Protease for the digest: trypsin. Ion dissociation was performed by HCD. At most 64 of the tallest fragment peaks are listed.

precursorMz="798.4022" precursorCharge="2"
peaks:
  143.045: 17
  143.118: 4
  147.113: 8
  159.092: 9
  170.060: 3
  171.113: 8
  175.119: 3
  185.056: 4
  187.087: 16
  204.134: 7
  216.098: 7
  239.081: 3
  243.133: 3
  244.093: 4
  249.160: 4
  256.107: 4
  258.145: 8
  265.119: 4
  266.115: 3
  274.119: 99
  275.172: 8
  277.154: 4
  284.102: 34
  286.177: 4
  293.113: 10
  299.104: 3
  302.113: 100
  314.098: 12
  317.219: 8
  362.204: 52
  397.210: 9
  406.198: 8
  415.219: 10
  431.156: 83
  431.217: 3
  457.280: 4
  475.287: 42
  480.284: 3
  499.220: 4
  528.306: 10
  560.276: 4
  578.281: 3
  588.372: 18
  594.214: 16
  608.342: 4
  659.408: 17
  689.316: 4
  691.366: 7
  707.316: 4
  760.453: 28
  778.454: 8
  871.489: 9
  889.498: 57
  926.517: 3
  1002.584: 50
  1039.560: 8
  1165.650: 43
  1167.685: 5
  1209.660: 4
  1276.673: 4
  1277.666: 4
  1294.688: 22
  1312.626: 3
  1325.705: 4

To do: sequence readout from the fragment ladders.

The 2+ precursor at m/z 798.4022 corresponds to a neutral mass of 1594.790 Da.

y ions: C-terminus first, starting mass water plus a proton (19.018):
y1 147.113: +128.095 = K
y2 275.172: +128.059 = Q
y3 362.204: +87.032 = S
y4 475.287: +113.083 = L/I
y5 588.372: +113.085 = L/I
y6 659.408: +71.036 = A
y7 760.453: +101.045 = T
y8 889.498: +129.045 = E
y9 1002.584: +113.086 = L/I
y10 1165.650: +163.066 = Y
y11 1294.688: +129.038 = E
Gap from the last y ion to MH+: 301.11 = a mass that would fit D + W

Reading the b ions from the N-terminus, with a proton (1.007) as the start:
b2 302.113: +301.106 = a mass that would fit D + W
b3 431.156: +129.043 = E
b4 594.214: +163.058 = Y

These steps get as far as [gap 301.106]EYLETALLSQK, leaving the gaps open. Each L may be isoleucine.

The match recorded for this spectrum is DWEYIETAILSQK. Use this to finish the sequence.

Gap 301.106 -> DW (301.106)
The peptide's calculated mass is 1594.788 Da.

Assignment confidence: 0.99
Marked peaks:
- y1, 147.113
- y2, 275.172
- y3, 362.204
- y4, 475.287
- y5, 588.372
- y6, 659.408
- y7, 760.453
- y8, 889.498
- y9, 1002.584
- y10, 1165.650
- y11, 1294.688
- b2, 302.113
- b3, 431.156
- b4, 594.214
- y2-NH3, 258.145
- y4-H2O, 457.280
- y8-H2O, 871.489
- y11-H2O, 1276.673
- y11-NH3, 1277.666
- b2-H2O, 284.102
- a2, 274.119
- int SQ, 216.098
- int IE, 243.133
- int YI-CO, 249.160
- int EY-CO, 265.119
- int YI, 277.154
- int TAI, 286.177
- int EY, 293.113
- int EYI, 406.198
- int IETA, 415.219
- immonium W, 159.092